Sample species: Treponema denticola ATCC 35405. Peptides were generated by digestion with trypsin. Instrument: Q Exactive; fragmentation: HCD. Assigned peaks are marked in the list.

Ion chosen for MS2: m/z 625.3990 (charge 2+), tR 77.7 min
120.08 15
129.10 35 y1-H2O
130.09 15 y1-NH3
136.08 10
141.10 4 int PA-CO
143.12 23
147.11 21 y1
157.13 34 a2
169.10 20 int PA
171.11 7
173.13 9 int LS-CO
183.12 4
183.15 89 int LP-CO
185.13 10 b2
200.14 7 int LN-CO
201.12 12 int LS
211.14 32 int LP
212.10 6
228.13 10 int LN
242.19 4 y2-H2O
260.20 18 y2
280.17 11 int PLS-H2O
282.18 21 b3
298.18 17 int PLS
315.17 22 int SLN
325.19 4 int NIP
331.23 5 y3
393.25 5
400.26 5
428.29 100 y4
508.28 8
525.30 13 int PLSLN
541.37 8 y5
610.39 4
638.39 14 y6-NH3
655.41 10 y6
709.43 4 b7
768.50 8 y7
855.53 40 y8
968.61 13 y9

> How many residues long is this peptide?
The peptide is 12 residues long.

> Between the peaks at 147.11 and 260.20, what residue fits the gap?
The two peaks differ by 113.09; this matches leucine or isoleucine (L/I), residue mass 113.08.

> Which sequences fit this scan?
  ALPLSLNIPAIK	very strong, 99%

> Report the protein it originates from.
peptidoglycan glycosyltransferase (TDE_1741, Q73LX1), residues 509 to 520.

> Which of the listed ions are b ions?
b2, b3 and b7.